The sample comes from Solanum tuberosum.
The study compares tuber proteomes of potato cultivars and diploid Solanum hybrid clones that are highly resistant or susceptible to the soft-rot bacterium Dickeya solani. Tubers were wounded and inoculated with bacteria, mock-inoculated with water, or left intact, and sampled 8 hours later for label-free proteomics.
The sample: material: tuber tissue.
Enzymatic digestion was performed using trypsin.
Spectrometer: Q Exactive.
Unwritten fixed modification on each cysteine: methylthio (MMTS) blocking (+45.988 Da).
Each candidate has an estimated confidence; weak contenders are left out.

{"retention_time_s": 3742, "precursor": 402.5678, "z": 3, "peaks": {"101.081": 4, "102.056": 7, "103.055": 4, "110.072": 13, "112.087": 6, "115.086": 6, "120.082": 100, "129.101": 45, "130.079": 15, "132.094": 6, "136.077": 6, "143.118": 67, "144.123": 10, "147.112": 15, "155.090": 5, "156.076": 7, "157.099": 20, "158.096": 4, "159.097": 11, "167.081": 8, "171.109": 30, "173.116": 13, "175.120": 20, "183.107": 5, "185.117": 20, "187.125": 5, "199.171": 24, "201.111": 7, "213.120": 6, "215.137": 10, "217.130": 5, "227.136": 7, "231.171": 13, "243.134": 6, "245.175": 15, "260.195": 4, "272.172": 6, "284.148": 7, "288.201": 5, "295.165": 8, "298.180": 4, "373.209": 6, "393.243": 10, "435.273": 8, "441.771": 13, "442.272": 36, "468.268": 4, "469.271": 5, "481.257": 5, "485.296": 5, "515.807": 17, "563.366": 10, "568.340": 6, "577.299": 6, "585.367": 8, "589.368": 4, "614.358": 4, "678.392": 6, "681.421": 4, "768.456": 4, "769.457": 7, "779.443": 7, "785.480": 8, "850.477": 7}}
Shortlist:
  LLEATDKFIR (high, 99%)
Elemental formula: C55H92N14O16
Intensity explained: 23%
Bonds covered: 7 of 9
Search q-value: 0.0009
Order taken from the database: L1-E3
Explained peaks: imm(E) = 102.056; imm(R-NH3) = 112.087; imm(F) = 120.082; y1 = 175.120; y2 = 288.201; y3 = 435.273; y8-H2O^2 = 481.257; y4 = 563.366; y5 = 678.392; y6 = 779.443; y7 = 850.477